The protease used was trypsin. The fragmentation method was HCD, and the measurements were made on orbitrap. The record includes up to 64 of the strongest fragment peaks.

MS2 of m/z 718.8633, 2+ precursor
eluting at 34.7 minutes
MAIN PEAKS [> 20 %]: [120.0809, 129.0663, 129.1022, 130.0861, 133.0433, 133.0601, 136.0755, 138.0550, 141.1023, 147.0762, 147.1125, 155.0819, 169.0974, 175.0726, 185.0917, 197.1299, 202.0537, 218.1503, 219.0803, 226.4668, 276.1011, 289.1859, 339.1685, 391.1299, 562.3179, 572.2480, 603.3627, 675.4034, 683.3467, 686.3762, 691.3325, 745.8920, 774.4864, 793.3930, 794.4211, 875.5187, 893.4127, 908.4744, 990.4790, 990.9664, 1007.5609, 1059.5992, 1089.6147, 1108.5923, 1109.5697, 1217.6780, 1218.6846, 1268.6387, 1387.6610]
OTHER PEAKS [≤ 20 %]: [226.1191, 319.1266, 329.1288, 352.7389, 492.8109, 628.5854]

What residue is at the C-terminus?
Lysine [K].

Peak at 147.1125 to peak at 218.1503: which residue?
Difference 71.0378, in line with alanine (A) (residue mass 71.0371).

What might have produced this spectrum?
APC(+57.02)TVNSFASLAAK
Estimated confidence: almost certain

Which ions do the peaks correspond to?
m/z 147.1125: y1
m/z 218.1503: y2
m/z 289.1859: y3
m/z 908.4744: y9
m/z 1007.5609: y10
m/z 1108.5923: y11
m/z 1268.6387: y12
m/z 683.3467: y13++
m/z 169.0974: b2
m/z 329.1288: b3
m/z 129.1022: y1-H2O
m/z 130.0861: y1-NH3
m/z 141.1023: a2
m/z 572.2480: int. PC(+57.02)TVN
m/z 120.0809: Imm-F
m/z 133.0433: Imm-C(cam)
Looks chimeric with: AM(+15.99)GADVTVLSQSLK/2 at m/z 718.38, with b2 219.0803, b3 276.1011, y5 562.3179, y6 675.4034, y8 875.5187, y10 1089.6147, y12 1217.6780